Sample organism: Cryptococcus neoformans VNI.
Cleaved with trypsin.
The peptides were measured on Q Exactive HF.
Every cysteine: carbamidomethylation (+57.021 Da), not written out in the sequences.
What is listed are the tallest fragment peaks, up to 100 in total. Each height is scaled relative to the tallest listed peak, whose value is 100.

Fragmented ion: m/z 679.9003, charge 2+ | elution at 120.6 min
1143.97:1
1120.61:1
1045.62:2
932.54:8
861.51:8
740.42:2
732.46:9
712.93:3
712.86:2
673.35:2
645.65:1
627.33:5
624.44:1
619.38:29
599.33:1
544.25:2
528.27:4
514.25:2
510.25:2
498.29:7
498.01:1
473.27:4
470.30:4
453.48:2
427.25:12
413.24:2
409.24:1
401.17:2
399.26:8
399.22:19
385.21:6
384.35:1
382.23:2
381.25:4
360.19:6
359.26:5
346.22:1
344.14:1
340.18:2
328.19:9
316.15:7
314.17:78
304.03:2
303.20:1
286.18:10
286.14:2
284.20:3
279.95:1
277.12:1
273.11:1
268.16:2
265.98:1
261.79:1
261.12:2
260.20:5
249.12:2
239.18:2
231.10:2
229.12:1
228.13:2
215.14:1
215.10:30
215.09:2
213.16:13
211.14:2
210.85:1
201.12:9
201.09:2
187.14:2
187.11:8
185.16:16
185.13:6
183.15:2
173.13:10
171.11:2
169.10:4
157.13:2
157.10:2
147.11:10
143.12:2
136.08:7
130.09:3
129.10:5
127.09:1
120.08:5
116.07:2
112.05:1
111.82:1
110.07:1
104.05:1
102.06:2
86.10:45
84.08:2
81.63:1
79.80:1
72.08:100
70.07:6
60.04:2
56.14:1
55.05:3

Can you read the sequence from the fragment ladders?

The precursor at m/z 679.9003, charge 2+, has a neutral mass of 1357.786 Da.

y ladder (C-terminus first), start = water + proton (19.018):
y1 147.11: +128.09 = K
y2 260.20: +113.09 = L/I
y3 359.26: +99.06 = V
y5 619.38: +260.12 = a gap that could be L/I + M(+15.99), or P + Y
y6 732.46: +113.08 = L/I
y7 861.51: +129.05 = E
y8 932.54: +71.03 = A
From: last y ion; to: whole peptide (MH+); difference: 426.25 = a gap, not read here

b fragments, read from the N-terminus, starting with one proton (1.007):
b2 215.10: +214.09 = a gap that could be D + V
b3 314.17: +99.07 = V
b4 427.25: +113.08 = L/I
b5 498.29: +71.04 = A
b6 627.33: +129.04 = E
b7 740.42: +113.09 = L/I

Sequence with mass gaps: <214.09>VLAEL<260.12>VLK. Leu and Ile weigh the same, so both are written L.

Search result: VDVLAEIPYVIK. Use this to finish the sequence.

- VD: calculated 214.095, observed 214.09
- PY: calculated 260.116, observed 260.12
Whole peptide: calculated 1357.786 Da, measured 1357.786.

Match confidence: 0.99
Fragment matches: 70.07 Imm-P, 72.08 Imm-V, 84.08 Imm-K-NH3, 86.10 Imm-L/I, 102.06 Imm-E, 129.10 y1-H2O, 130.09 y1-NH3, 136.08 Imm-Y, 147.11 y1, 157.13 internal LA-CO, 183.15 internal IP-CO, 185.13 internal LA, 185.16 internal VL-CO, 187.11 a2, 201.09 internal AE, 211.14 internal IP, 213.16 internal VL, 215.10 b2, 260.20 y2, 261.12 internal PY, 284.20 internal VLA, 286.18 a3, 314.17 b3, 328.19 internal DVL, 340.18 internal EIP, 359.26 y3, 360.19 internal PYV, 399.22 internal DVLA, 399.26 a4, 409.24 b4-H2O, 413.24 internal VLAE, 427.25 b4, 470.30 a5, 473.27 internal IPYV, 498.29 b5, 599.33 a6, 619.38 y5, 627.33 b6, 732.46 y6, 740.42 b7, 861.51 y7, 932.54 y8